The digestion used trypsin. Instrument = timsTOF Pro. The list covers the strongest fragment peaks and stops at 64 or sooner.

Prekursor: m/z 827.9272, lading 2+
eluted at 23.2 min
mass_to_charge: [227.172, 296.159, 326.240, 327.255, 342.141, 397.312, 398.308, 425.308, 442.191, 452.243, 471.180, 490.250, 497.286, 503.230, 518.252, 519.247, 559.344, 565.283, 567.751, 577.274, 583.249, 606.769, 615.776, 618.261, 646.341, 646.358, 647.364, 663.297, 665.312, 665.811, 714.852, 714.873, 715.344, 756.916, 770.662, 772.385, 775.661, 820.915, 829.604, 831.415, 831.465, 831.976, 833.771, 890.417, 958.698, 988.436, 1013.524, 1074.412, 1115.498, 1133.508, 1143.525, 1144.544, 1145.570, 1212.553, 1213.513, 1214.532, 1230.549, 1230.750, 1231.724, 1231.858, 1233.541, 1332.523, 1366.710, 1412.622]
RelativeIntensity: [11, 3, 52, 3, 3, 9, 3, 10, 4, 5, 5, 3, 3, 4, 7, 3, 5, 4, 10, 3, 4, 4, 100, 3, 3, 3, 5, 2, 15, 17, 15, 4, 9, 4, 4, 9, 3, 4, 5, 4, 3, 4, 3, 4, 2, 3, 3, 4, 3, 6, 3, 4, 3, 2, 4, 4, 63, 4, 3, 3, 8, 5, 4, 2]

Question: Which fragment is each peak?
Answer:
518.25,y4+
646.36,y5+
890.42,y7+
1133.51,y9+
1230.55,y10+
615.78,y10++
665.31,y11++
714.85,y12++
227.17,b2+
326.24,b3+
425.31,b4+
1115.50,y9-H2O+
1212.55,y10-H2O+
1213.51,y10-NH3+
606.77,y10-H2O++
397.31,a4+
665.81,y11++ isotope

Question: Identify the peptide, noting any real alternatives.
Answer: LLVVPENEDKVEDR
Estimated confidence: near certain, 99%

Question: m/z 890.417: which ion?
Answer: The peak at m/z 890.417 comes from y7+, that is, the last 7 residues (EDKVEDR), charge 1+.